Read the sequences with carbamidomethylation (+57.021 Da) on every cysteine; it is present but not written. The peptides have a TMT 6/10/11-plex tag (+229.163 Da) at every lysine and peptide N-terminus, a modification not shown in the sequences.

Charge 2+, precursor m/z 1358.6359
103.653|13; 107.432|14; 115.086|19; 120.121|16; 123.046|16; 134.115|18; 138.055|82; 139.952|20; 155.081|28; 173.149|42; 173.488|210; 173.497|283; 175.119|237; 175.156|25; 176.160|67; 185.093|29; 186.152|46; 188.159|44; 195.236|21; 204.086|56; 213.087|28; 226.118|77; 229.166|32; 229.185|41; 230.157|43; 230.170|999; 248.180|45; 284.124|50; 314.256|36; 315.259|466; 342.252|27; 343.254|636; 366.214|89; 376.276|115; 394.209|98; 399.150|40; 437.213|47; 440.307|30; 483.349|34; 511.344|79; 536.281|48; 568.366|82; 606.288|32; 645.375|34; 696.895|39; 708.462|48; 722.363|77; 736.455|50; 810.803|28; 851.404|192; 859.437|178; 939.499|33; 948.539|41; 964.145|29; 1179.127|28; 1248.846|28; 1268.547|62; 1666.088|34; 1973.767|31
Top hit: IPAGPAPDADAAGDSGASDEWVFDR (very high)
Modifications: only the fixed ones | Theoretical neutral mass: 2715.2615 Da | Precursor error: -1.6 ppm | Cleavages seen: 12 of 24 | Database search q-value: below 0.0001 | Measured neutral mass: 2715.257 Da
Fragment ions:
- y1, 175.119
- int. PAG, 226.118
- cleaved tag, 230.170
- int. APD, 284.124
- a1, 315.259
- b1, 343.254
- int. PAGPA, 394.209
- int. PDAD, 399.150
- y3, 437.213
- b2, 440.307
- a3, 483.349
- b3, 511.344
- y4, 536.281
- b4, 568.366
- a6, 708.462
- y5, 722.363
- b6, 736.455
- y6, 851.404
- b8, 948.539
- y11, 1268.547

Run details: Biological source: Sus scrofa domesticus. Conditions of this sample: strain: Large White; material: myocardial tissue. Cleaved with trypsin. Instrument: Orbitrap Fusion (fragmentation by HCD).